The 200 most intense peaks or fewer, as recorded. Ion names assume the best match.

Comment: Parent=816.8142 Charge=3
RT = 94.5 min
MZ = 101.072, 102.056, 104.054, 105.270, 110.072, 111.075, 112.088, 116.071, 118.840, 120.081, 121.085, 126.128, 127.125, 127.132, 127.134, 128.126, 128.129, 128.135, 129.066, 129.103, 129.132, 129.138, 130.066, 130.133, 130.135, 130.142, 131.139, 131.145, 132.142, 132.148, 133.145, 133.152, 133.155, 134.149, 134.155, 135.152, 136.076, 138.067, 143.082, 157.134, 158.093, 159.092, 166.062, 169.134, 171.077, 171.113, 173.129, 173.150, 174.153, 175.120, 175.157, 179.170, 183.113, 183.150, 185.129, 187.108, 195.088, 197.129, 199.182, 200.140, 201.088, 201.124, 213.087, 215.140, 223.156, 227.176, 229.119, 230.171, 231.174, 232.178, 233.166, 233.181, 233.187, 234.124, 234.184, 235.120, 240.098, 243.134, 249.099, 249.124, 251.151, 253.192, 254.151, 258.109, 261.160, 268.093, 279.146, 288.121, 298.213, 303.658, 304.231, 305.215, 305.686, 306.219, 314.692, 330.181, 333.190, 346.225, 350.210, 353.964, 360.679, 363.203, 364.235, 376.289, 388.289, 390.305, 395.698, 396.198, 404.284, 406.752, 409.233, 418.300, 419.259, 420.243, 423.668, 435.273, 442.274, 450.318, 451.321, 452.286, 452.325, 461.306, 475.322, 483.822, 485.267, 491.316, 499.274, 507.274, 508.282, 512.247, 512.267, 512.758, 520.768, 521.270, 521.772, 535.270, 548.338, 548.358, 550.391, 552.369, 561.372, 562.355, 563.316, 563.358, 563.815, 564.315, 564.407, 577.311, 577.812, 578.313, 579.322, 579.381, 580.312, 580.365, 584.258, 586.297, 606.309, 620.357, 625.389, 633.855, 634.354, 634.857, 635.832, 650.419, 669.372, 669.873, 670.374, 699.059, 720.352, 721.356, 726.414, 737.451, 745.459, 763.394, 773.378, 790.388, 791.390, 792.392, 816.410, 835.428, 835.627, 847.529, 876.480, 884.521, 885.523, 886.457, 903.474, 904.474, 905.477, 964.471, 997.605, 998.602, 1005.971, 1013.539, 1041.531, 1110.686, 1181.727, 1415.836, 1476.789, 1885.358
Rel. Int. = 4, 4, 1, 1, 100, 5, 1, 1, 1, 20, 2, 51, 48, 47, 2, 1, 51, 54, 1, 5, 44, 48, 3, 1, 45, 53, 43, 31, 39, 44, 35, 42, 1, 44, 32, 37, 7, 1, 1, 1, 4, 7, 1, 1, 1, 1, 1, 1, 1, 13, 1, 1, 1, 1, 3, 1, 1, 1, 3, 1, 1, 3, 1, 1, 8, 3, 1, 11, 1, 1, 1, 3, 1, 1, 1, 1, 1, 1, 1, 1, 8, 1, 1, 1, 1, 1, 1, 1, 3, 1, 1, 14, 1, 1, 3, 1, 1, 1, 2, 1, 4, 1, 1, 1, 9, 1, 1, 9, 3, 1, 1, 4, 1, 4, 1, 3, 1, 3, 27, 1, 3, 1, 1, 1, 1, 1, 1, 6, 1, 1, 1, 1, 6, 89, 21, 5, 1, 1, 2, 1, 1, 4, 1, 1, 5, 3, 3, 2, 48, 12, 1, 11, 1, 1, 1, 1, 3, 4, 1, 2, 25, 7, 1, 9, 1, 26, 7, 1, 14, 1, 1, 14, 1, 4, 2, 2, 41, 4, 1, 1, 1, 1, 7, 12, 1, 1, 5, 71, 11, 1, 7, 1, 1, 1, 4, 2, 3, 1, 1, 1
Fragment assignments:
451.32: y1 +K(+304.21)
579.38: y2 +Q
650.42: y3 +A
737.45: y4 +S
884.52: y5 +F
997.61: y6 +L
1110.69: y7 +L
1181.73: y8 +A
420.24: b1 +(+304.21)-D
535.27: b2 +D
606.31: b3 +A
720.35: b4 +N
791.39: b5 +A
904.47: b6 +L
1041.53: b7 +H
521.27: b7++
577.81: b8++ +L
634.35: b9++ +L
669.87: b10++ +A
726.41: b11++ +L
561.37: y2-H2O
562.36: y2-NH3
773.38: b5-H2O
886.46: b6-H2O
512.27: b7-H2O++
512.76: b7-NH3++
507.27: a2
763.39: a5
876.48: a6
1013.54: a7
157.13: AL-CO internal
185.13: AL internal
199.18: LL-CO internal
223.16: LH-CO internal
227.18: LL internal
233.17: LF-CO internal
251.15: LH internal
261.16: LF internal
298.21: LLA internal
364.24: LHL internal
435.27: ALHL internal
101.07: Imm-Q
110.07: Imm-H
120.08: Imm-F
305.22: intact tag
126.13: tag reporter
127.13: tag reporter
127.13: tag reporter
127.13: tag reporter
128.13: tag reporter
128.13: tag reporter
128.14: tag reporter
129.13: tag reporter
129.14: tag reporter
130.13: tag reporter
130.14: tag reporter
130.14: tag reporter
131.14: tag reporter
131.15: tag reporter
132.14: tag reporter
132.15: tag reporter
133.15: tag reporter
133.15: tag reporter
133.16: tag reporter
134.15: tag reporter
134.16: tag reporter
135.15: tag reporter
111.08: Imm-H isotope
121.09: Imm-F isotope
306.22: intact tag isotope
452.33: y1 isotope
521.77: b7++ isotope
563.36: y2-NH3 isotope
578.31: b8++ isotope
634.86: b9++ isotope
670.37: b10++ isotope
721.36: b4 isotope
792.39: b5 isotope
885.52: y5 isotope
905.48: b6 isotope
998.60: y6 isotope
Leading candidate: (+304.21)-DDANALHLLALLFSAQK(+304.21) (99%)
Mods: a TMTpro tag on the N-terminus and a TMTpro tag on K17
Formula: C99[13C]14H184N24[15N]4O31
Calculated monoisotopic mass: 2447.4033 Da
Observed mass: 2447.421 Da
Order taken from the database: none

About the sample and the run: Sample organism: Mus musculus. Liver fractions run on short gels, in-gel trypsin digestion, TMT 18-plex labelling, pooled, basic pH reverse-phase offline fractionation, nano C18 acidic LC-MS/MS (90 min) in data-dependent HCD mode. Sample conditions: run type: fraction series; material: liver; fraction: 22. Protein cleavage by trypsin. For these measurements the instrument was Orbitrap Exploris 480 and fragmentation was done by HCD.